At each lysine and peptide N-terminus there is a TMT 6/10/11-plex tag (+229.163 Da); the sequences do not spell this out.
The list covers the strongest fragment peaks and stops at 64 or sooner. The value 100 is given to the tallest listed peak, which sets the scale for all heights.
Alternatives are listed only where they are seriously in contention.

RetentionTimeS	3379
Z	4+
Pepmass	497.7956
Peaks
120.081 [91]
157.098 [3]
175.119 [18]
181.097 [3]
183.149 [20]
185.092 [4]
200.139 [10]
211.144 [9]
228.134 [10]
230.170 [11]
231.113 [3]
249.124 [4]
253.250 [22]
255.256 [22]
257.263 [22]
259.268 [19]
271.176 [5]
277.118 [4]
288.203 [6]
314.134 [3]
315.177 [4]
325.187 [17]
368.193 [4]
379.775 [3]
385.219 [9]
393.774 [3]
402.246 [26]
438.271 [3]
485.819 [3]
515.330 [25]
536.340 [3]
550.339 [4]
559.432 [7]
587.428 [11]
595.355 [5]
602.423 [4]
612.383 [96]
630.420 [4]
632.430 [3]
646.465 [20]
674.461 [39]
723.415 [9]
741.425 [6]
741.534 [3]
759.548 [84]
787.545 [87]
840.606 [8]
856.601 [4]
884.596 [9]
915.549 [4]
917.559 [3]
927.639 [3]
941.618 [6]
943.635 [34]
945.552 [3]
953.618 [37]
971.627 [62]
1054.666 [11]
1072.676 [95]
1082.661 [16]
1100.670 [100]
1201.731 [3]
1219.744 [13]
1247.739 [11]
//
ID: KSLPSEFEPINLR (high)
PTMs: only the fixed ones | Calculated mass: 1987.1508 Da | Error: +1.2 ppm | Share of listed intensity explained: 86% | Order not shown by the fragments: none
Identified fragments: y1 175.119 | y2 288.203 | y3 402.246 | y4 515.330 | y5 612.383 | y6 741.425 | b1 587.428 | b2 674.461 | b3 787.545 | b4 884.596 | b5 971.627 | b6 1100.670 | b7 1247.739 | y2-NH3 271.176 | y3-NH3 385.219 | y5-NH3 595.355 | y6-H2O 723.415 | b5-H2O 953.618 | b6-H2O 1082.661 | a1 559.432 | a2 646.465 | a3 759.548 | a4 856.601 | a5 943.635 | a6 1072.676 | a7 1219.744 | internal PS-CO 157.098 | internal LP-CO 183.149 | internal PS 185.092 | internal IN-CO 200.139 | internal LP 211.144 | internal IN 228.134 | internal EF-CO 249.124 | internal EF 277.118 | internal PSE 314.134 | internal PIN 325.187 | internal PINL 438.271 | immonium F 120.081 | whole tag 230.170

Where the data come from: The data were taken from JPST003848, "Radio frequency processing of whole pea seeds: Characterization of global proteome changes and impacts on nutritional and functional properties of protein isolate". Sample from Lathyrus oleraceus subsp. oleraceus. Sample details: material: seed protein isolate. enzyme=trypsin. Recorded on Q Exactive.